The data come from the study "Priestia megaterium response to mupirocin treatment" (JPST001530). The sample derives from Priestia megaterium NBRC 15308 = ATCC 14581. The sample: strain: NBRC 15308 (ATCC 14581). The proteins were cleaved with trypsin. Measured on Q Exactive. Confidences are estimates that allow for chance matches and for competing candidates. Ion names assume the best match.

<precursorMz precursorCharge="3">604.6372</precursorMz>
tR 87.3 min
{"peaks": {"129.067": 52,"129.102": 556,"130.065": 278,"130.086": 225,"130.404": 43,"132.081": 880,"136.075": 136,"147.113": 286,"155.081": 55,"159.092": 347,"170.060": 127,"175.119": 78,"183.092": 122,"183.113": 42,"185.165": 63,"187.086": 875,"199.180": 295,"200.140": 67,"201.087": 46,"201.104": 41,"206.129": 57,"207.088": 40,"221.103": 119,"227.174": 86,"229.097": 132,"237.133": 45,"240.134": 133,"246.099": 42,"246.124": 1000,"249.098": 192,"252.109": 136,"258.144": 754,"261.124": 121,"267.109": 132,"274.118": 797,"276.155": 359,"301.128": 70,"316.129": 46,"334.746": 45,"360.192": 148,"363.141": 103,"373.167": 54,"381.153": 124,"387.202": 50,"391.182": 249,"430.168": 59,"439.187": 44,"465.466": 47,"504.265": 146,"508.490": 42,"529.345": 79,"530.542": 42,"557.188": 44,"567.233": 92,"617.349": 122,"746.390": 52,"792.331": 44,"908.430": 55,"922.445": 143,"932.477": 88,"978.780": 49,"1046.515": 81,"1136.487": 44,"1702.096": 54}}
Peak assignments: 147.113 y1+, 276.155 y2+, 391.182 y3+, 504.265 y4+, 617.349 y5+, 746.390 y6+, 932.477 y7+, 1046.515 y8+, 274.118 b2+, 387.202 b3+, 129.102 y1-H2O+, 130.086 y1-NH3+, 258.144 y2-H2O+, 373.167 y3-H2O+, 187.086 y3-H2O++, 246.124 a2+, 199.180 int(LI-CO), 227.174 int(LI), 249.098 int(EH-H2O), 252.109 int(HN), 267.109 int(EH), 301.128 int(NW), 316.129 int(WE), 363.141 int(EHN-H2O), 381.153 int(EHN), 430.168 int(NWE), 567.233 int(EHNW), 159.092 imm. W
Ranking: {"SWLIEHNWEIIDEK": "near certain"}
Monoisotopic mass: 1810.8890 Da
Error: +0.4 ppm
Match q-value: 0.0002
Protein match: tRNA (Adenine22-N1)-methyltransferase (BG04_1530, A0A0B6AWK1)
Location: 131-144
Species: Priestia megaterium
Neutral mass: 1810.890 Da
Order not fixed by the main ion series: S1-W2, I4-H6